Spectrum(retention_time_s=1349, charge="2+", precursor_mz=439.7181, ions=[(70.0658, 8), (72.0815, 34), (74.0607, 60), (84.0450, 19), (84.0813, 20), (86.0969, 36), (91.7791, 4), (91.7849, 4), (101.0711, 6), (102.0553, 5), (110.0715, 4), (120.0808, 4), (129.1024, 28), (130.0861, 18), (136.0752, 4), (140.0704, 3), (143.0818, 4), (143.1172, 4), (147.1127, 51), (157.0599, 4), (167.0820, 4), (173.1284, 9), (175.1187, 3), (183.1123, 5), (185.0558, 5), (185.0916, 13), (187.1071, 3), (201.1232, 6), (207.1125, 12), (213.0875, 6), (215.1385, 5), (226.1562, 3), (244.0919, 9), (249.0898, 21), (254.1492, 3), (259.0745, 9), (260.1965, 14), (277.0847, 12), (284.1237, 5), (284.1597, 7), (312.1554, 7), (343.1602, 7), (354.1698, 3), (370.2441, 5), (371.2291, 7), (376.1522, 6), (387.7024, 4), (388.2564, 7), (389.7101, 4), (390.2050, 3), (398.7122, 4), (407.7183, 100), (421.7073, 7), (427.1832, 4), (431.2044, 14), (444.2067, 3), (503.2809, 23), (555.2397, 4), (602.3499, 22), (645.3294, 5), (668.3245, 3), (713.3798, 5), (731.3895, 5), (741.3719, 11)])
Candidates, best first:
1. M[Oxidation]EVDQLK, 99%
Chemical formula: C36H63N9O14S
Bond coverage: 6 of 6
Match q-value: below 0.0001
Protein match: Guanine nucleotide-binding protein G(T) subunit gamma-T1 (Gngt1, Q61012)
Taxon: Mus musculus
Neutral mass: 877.422 Da
Fragment assignments: 72.08 (imm. V) | 84.05 (imm. E-H2O) | 84.08 (imm. K-NH3) | 86.10 (imm. L/I) | 101.07 (imm. Q) | 102.06 (imm. E) | 129.10 (y1-H2O) | 130.09 (y1-NH3) | 147.11 (y1) | 213.09 (b2-CH4SO) | 249.09 (a2) | 259.07 (b2-H2O) | 260.20 (y2) | 277.08 (b2) | 312.16 (b3-CH4SO) | 343.16 (int. VDQ) | 370.24 (y3-H2O) | 371.23 (y3-NH3) | 376.15 (b3) | 388.26 (y3) | 407.72 (p-CH4SO++) | 427.18 (b4-CH4SO) | 431.20 (p-NH3++) | 503.28 (y4) | 555.24 (b5-CH4SO) | 602.35 (y5) | 668.32 (b6-CH4SO) | 713.38 (y6-H2O) | 731.39 (y6)

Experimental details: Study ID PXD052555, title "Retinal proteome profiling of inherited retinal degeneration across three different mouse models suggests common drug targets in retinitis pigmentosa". The sample was sourced from Mus musculus. Experimental condition: material: retina; genotype: wild type; health: healthy; time: postnatal day 38; setting: dark rearing to postnatal day 28, then cyclic light rearing for 9 days; sex: female. Proteins were digested with trypsin. Setup: Q Exactive, HCD.